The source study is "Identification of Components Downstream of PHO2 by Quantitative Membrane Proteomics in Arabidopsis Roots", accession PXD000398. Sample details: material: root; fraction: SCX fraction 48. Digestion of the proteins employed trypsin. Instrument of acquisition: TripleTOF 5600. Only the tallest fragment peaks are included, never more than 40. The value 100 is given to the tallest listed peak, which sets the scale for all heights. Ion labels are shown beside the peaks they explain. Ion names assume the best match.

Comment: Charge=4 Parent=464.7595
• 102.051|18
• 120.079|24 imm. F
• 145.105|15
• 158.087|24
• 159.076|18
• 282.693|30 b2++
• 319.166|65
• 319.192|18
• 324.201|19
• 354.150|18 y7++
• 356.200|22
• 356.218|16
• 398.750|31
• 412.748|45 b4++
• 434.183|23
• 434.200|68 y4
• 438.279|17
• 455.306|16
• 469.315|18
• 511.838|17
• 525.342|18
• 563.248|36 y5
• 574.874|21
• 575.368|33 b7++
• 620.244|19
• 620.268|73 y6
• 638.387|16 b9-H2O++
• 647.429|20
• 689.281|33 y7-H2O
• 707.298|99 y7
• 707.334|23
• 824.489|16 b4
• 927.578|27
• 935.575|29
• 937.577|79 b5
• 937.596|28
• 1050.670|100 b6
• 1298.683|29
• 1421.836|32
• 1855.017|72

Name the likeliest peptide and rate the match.
[iTRAQ4plex]-K[iTRAQ4plex]FM[Oxidation]LLIVSGEDSGR
How sure: near certain, 99%
Other possibilities: none in contention

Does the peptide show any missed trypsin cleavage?
1 missed: after K1.

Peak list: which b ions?
b2, b4, b5, b6 and b7.

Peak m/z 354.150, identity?
That peak, m/z 354.150, is y7++: the last 7 residues (SGEDSGR), charge 2+.